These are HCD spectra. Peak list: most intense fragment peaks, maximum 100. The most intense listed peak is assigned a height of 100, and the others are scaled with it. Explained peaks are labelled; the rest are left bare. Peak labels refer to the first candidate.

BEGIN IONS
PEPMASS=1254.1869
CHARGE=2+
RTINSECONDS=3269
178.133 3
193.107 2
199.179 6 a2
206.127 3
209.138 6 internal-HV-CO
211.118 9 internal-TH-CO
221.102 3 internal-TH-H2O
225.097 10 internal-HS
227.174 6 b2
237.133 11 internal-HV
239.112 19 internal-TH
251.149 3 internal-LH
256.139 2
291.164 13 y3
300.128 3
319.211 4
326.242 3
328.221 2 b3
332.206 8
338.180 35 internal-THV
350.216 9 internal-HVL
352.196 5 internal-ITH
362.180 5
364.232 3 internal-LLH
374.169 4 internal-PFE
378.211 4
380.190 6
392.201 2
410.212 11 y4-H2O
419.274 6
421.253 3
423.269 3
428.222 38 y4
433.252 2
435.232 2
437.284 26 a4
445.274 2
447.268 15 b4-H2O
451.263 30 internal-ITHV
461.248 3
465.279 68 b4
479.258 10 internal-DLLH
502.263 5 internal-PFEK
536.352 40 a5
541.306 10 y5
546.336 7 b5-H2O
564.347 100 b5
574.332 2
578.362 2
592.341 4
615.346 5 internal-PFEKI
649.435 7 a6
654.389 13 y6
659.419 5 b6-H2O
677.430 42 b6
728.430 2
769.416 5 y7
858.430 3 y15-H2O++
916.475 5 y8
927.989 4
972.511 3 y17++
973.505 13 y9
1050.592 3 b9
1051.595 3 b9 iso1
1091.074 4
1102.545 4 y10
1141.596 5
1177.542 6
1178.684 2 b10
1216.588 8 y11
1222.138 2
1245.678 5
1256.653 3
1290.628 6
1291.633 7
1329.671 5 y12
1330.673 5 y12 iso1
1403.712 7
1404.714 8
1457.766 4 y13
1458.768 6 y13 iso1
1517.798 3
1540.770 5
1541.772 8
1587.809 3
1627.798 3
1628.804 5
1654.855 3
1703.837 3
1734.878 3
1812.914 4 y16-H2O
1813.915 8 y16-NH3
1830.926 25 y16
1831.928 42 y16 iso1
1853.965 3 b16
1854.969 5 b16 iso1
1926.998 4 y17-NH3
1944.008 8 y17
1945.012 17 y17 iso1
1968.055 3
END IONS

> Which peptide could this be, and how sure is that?
LITHVLPFEKINEGFDLLHSGK
Match probability: 0.99

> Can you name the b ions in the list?
b2, b3, b4, b5, b6, b9, b10 and b16.

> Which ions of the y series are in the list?
y3, y4, y5, y6, y7, y8, y9, y10, y11, y12, y13, y16 and y17.

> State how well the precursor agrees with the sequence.
The theoretical value, m/z 1254.1865, yields a relative error of +0.3 ppm.